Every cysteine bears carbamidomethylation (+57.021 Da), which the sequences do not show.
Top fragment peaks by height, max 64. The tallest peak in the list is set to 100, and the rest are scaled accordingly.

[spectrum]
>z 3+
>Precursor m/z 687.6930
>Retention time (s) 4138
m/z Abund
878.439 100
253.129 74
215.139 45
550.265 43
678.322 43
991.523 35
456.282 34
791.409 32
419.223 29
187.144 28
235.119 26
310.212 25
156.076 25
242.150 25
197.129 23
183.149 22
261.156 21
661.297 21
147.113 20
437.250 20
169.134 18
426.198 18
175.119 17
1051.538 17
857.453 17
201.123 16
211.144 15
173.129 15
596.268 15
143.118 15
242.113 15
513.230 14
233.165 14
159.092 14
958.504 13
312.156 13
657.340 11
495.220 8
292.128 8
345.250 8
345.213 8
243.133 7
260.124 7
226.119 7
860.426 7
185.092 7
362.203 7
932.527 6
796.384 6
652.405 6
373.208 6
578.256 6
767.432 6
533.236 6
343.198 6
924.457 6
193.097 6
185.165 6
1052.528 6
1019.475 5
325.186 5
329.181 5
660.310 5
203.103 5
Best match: LTLQPVDNSTISLQMGTNK isolated at M+1 (fairly high)
Molecular formula: C87H150N24O31S; Protein: Calponin-3 (CNN3, Q15417); Stretches of unproven order: L1-T2, L3-Q4, P5-V6, N8-T10
Ions assigned:
  147.113 y1
  173.129 IS-CO internal
  187.144 a2
  197.129 b2-H2O
  201.123 IS internal
  215.139 b2
  226.119 QP internal
  242.150 LQ internal
  261.156 y2
  310.212 b3-H2O
  312.156 PVD internal
  325.186 QPV internal
  329.181 SLQ internal
  343.198 TLQ internal
  362.203 y3
  419.223 y4
  426.198 PVDN internal
  456.282 b4
  513.230 PVDNS internal
  533.236 y5-NH3
  550.265 y5
  652.405 b6
  660.310 y6-H2O
  661.297 y6-NH3
  678.322 y6
  767.432 b7
  791.409 y7
  860.426 y8-H2O
  878.439 y8
  991.523 y9
  1051.538 b10-H2O
  1052.528 b10-NH3

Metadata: Species of origin: Homo sapiens. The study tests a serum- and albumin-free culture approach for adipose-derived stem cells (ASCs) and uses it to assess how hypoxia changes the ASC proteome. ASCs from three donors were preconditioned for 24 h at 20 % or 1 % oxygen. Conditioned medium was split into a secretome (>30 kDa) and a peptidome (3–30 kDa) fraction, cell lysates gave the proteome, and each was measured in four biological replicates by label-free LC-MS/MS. Conditions of this sample: strain: primary adipose-derived stem cells; medium: StemPro E8 serum- and albumin-free medium; time: 24 h preconditioning; method: nanoUPLC C18 reversed phase, Q Exactive Plus, positive mode, label-free. The proteins underwent trypsin digestion. The technique used to fragment the peptides was HCD.